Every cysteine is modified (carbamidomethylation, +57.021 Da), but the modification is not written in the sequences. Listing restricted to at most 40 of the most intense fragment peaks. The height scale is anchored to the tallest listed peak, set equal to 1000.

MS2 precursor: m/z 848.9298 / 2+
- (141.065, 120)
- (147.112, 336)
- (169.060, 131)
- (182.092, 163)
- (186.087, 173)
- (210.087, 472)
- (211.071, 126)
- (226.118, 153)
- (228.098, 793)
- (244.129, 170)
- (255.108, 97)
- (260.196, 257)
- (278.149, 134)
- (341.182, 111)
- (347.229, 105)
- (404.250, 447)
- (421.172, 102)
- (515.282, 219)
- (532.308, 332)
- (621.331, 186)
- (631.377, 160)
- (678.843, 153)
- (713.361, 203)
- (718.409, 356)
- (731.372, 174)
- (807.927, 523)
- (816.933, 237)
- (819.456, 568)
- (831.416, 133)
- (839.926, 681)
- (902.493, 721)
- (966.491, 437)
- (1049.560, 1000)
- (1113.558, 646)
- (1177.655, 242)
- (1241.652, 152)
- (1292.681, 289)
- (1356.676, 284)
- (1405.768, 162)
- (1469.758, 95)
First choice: (+42.01)-ANLDKFM(+15.99)TSVQGSIK (prob. 0.80)
Measured neutral mass: 1695.845 Da
Peak assignments: y(1) 147.11 | internal QG 186.09 | b(2)-H2O 210.09 | b(2)-NH3 211.07 | b(2) 228.10 | internal DK 244.13 | y(2) 260.20 | b(3) 341.18 | y(3) 347.23 | y(4) 404.25 | y(5)-NH3 515.28 | y(5) 532.31 | y(11) 2+ 621.33 | y(6) 631.38 | y(12) 2+ 678.84 | b(6)-H2O 713.36 | y(7) 718.41 | b(6) 731.37 | prec-CH4SO 2+ 816.93 | y(8) 819.46 | prec-H2O 2+ 839.93 | y(9)-CH4SO 902.49 | y(9) 966.49 | y(10)-CH4SO 1049.56 | y(10) 1113.56 | y(11)-CH4SO 1177.66 | y(11) 1241.65 | y(12)-CH4SO 1292.68 | y(12) 1356.68 | y(13)-CH4SO 1405.77 | y(13) 1469.76

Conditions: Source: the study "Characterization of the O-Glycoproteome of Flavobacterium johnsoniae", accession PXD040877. Sample: Flavobacterium johnsoniae UW101. Experimental condition: strain: UW101; extract: SDS-PAGE gel bands, trypsin digest. Cleavage enzyme: trypsin. The instrument was Orbitrap Fusion Lumos.